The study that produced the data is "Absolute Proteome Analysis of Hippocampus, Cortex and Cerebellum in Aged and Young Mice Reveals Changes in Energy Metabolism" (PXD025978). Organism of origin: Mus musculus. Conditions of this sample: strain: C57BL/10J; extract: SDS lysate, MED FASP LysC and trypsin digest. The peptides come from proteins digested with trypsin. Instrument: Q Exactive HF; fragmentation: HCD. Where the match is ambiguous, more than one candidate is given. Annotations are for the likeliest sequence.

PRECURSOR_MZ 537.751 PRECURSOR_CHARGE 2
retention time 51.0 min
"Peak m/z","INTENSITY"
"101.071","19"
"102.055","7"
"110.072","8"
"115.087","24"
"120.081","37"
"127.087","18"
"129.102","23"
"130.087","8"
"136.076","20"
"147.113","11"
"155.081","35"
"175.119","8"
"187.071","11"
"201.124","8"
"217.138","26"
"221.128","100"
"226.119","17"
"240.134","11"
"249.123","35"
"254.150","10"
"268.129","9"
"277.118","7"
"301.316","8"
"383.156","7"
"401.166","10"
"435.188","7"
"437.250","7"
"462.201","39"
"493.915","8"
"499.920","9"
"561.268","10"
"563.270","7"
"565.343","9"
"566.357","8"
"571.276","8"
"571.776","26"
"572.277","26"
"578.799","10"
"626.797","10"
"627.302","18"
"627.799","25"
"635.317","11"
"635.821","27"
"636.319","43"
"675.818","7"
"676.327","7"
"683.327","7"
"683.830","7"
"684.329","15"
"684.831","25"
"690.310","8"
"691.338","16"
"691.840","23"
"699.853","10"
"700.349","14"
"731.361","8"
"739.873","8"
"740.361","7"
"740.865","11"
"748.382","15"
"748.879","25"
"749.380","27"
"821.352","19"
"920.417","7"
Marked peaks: y(1) 147.113, y(4) 462.201, y(5) 561.268, y(6) 690.310, y(7) 821.352, y(8) 920.417, b(2) 155.081, b(3) 254.150, y(1)-18 129.102, y(1)-17 130.087, a(2) 127.087, E immonium 102.055
Peptide: GPVMEVPCDK
Estimated probability: 99%
Mods: none; Calculated mass: 1073.4886 Da; Matched intensity: 19%; Cleavages seen: 6 of 9; Source protein: Calcium/calmodulin-dependent protein kinase kinase 1 (Camkk1, Q8VBY2); Taxon: Mus musculus; Neutral mass: 1073.487 Da